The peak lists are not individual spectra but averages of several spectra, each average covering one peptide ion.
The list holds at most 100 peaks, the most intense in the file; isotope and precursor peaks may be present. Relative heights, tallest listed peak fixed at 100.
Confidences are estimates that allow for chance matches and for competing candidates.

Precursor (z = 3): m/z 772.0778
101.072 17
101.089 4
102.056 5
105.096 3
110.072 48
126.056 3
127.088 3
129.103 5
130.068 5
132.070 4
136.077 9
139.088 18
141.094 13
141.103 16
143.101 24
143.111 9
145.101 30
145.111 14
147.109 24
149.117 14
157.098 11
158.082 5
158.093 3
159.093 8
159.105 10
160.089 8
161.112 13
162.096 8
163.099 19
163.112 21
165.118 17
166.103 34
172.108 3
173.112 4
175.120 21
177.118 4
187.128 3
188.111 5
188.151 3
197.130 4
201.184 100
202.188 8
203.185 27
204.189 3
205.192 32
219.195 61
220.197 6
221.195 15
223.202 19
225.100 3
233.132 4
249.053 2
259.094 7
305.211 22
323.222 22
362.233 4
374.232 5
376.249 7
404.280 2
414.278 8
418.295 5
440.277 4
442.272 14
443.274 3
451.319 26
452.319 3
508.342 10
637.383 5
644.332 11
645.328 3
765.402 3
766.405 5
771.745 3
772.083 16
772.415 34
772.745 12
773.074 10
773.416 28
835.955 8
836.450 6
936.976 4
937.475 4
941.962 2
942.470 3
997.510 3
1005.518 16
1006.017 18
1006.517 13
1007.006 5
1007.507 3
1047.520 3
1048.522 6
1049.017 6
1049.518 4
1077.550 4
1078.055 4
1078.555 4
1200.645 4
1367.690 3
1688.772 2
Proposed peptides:
  [iTRAQ8plex]-HSDWQRPTFAFEGK[iTRAQ8plex], probability 0.90
Mods: an iTRAQ 8-plex tag on the N-terminus and an iTRAQ 8-plex tag on K14
Elemental formula: C92[13C]14H156N28[15N]2O28
Monoisotopic mass: 2313.2116 Da
From protein: Ribonuclease E (rne, P21513)
Location: 1025-1038
Organism: Escherichia coli
Fragment ions:
101.07	immonium Q
102.06	immonium E
110.07	immonium H
159.09	immonium W
305.21	cleaved tag
414.28	a1
442.27	b1
443.27	b1 13C
451.32	y1
452.32	y1 13C
508.34	y2
637.38	y3
644.33	b3
645.33	b3 13C
766.41	parent-NH3³⁺
772.08	parent³⁺
772.42	parent³⁺ 13C
772.75	parent³⁺ 13C2
773.07	parent³⁺ 13C3
835.96	y11²⁺
836.45	y11²⁺ 13C
936.98	y13²⁺
937.48	y13²⁺ 13C
1200.65	y8

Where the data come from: The sample analysed here came from Escherichia coli. Fragmentation: HCD.